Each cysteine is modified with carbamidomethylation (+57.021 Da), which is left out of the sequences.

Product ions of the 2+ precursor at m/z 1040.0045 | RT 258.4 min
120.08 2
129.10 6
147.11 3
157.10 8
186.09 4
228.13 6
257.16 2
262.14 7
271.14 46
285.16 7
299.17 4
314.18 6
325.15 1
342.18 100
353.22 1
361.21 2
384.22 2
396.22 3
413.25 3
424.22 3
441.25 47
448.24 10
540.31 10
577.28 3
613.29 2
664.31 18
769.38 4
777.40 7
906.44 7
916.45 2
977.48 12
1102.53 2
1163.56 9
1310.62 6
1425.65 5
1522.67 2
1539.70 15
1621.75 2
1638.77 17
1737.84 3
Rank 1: [+43.0058]-LNAVVNDFWAEISESVDK
Assignment confidence: very strong, 99%
Not ruled out: none close
PTMs: carbamylation on the N-terminus
Calculated mass: 2077.9956 Da
Error: -0.6 ppm
Share of listed intensity explained: 96%
Backbone bonds with an ion: 17 of 17
Species: Homo sapiens
Observed mass: 2077.994 Da
Stretches of unproven order: none
Explained peaks: 120.08 imm F, 129.10 a1, 147.11 y1, 157.10 b1, 186.09 internal NA, 262.14 y2, 271.14 b2, 285.16 internal NAV, 314.18 a3, 325.15 b3-NH3, 342.18 b3, 361.21 y3, 384.22 internal NAVV, 413.25 a4, 424.22 b4-NH3, 441.25 b4, 448.24 y4, 540.31 b5, 577.28 y5, 664.31 y6, 769.38 b7, 777.40 y7, 906.44 y8, 916.45 b8, 977.48 y9, 1102.53 b9, 1163.56 y10, 1310.62 y11, 1425.65 y12, 1522.67 y13-NH3, 1539.70 y13, 1621.75 y14-NH3, 1638.77 y14, 1737.84 y15

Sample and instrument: The specimen is from Homo sapiens. Conditions of this sample: material: cell line; strain: 59M. Protein digestion was performed with trypsin. Precursors were fragmented using HCD.